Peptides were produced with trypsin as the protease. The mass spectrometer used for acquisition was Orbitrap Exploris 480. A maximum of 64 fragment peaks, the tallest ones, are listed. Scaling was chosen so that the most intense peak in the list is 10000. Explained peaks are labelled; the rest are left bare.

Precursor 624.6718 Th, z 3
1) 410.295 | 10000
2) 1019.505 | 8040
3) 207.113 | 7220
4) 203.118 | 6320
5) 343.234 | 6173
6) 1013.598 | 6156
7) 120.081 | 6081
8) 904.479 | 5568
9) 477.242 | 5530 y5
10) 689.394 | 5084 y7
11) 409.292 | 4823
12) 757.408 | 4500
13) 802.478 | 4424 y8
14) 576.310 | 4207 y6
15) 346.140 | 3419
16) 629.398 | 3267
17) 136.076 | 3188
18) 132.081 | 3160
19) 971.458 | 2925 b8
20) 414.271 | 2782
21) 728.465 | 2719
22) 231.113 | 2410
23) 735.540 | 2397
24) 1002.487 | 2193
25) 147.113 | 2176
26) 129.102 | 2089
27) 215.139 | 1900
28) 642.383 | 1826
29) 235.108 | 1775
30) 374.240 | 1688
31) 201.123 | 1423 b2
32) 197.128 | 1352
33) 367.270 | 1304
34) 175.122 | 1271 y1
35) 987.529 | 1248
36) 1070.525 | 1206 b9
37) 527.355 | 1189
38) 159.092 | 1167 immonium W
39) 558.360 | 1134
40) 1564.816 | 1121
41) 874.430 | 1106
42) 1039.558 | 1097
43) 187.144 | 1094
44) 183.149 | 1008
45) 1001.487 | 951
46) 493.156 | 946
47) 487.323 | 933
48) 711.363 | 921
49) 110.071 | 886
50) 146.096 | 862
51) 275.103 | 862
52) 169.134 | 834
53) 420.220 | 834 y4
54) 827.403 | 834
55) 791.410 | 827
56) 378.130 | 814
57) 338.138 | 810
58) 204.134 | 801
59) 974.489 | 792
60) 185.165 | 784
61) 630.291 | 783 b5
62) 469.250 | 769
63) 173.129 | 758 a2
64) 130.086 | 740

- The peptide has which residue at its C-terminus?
  R = arginine.

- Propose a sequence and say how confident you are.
  LSWNEVNQVILVGGSTR - 99%

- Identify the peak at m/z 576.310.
  Identity of m/z 576.310: y6 - the last 6 residues (VGGSTR), charge 1+.

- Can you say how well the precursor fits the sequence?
  Error in ppm: +1.8 (calculated m/z 624.6706).

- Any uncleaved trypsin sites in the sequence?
  None present.